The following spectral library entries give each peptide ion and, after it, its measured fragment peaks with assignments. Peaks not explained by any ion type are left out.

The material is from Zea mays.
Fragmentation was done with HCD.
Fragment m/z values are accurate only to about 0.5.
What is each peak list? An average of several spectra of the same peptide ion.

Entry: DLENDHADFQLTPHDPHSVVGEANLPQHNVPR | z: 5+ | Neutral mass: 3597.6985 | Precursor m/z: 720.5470
m/z	rel_int	assignment
201.21	0.40	a(2)
229.17	0.08	b(2)
272.23	0.19	y(2)
424.40	0.28	y(7)++
485.35	0.18	y(4)
585.56	0.14	y(16)+++
617.97	0.20	y(17)+++
622.43	0.21	y(5)
666.64	0.16	y(12)++
716.14	0.15	y(13)++
734.38	0.17	y(20)+++
750.48	0.10	y(6)
795.42	0.09	b(7)
809.20	0.18	y(15)++
847.53	1.00	y(7)
848.53	0.40	y(7) M+1
875.12	0.27	b(15)++
926.30	0.18	y(17)++
960.60	0.09	y(8)
1057.52	0.14	b(9)
1074.62	0.12	y(9)
1168.57	0.08	b(10)-NH3
1185.52	0.19	b(10)
1186.52	0.10	b(10) M+1
1298.62	0.09	b(11)
1381.68	0.08	b(12)-H2O
Certainty: secure, 99%

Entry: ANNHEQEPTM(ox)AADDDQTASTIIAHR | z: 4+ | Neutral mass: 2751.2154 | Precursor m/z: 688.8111
m/z	rel_int	assignment
412.29	0.09	b(7)++
511.46	0.11	b(9)++
584.69	0.11	b(10)++
620.48	0.10	b(11)++
694.44	0.35	b(6)
695.40	0.12	b(6) M+1
710.54	0.41	y(6)
721.83	0.12	y(13)++
797.57	0.93	y(7)
798.55	0.37	y(7) M+1
805.49	0.10	b(7)-H2O
806.40	0.19	b(7)-NH3
819.59	0.11	b(15)-H2O++
823.43	1.00	b(7)
824.42	0.32	b(7) M+1
866.69	0.22	y(16)++
868.60	0.57	y(8)
869.60	0.25	y(8) M+1
969.63	0.42	y(9)
970.62	0.18	y(9) M+1
1003.51	0.17	b(9)-H2O
1097.68	0.12	y(10)
1212.71	0.07	y(11)
Certainty: secure, 99%

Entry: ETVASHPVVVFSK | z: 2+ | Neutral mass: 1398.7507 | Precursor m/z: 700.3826
m/z	rel_int	assignment
579.40	0.23	y(5)
585.55	0.20	y(11)++
625.39	0.20	b(6)
775.57	1.00	y(7)
776.57	0.28	y(7) M+1
793.55	0.05	a(8)
803.54	0.08	b(8)-H2O
902.54	0.15	b(9)-H2O
920.59	0.20	b(9)
999.67	0.28	y(9)
1070.70	0.30	y(10)
1166.67	0.11	b(11)
1169.77	0.07	y(11)
Certainty: secure, 99%